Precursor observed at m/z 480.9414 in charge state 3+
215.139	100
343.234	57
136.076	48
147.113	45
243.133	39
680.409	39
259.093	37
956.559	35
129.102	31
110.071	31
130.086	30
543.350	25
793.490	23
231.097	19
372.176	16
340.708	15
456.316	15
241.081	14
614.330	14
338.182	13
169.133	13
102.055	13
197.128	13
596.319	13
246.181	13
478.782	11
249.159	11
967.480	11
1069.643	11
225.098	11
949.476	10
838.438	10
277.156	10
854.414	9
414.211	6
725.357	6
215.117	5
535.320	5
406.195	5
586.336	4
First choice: IEEIYLHSLPVK, 0.99
PTMs: none
Elemental formula: C68H109N15O19
Mass error: -0.0 ppm
Matched intensity: 91%
Bond coverage: 10 of 11
Residues whose order the peaks leave open: I1-E2
Peak assignments:
215.139	100 a2
343.234	57 y3
136.076	48 immonium Y
147.113	45 y1
243.133	39 b2
680.409	39 y6
259.093	37 internal-EE
956.559	35 y8
129.102	31 y1-H2O
110.071	31 immonium H
130.086	30 y1-NH3
543.350	25 y5
793.490	23 y7
231.097	19 internal-EE-CO
372.176	16 b3
340.708	15 y6 2+
456.316	15 y4
241.081	14 internal-EE-H2O
614.330	14 ?
338.182	13 internal-LHS
169.133	13 internal-PV-CO
102.055	13 immonium E
197.128	13 internal-PV
596.319	13 ?
246.181	13 y2
478.782	11 y8 2+
249.159	11 internal-IY-CO
967.480	11 b8-H2O
1069.643	11 y9
225.098	11 internal-HS
949.476	10 ?
838.438	10 ?
277.156	10 internal-IY
854.414	9 ?
414.211	6 internal-YLH
725.357	6 ?
215.117	5 ?
535.320	5 y9 2+
406.195	5 internal-EIY
586.336	4 ?

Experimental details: The digest was prepared with trypsin. Data acquired on Q Exactive.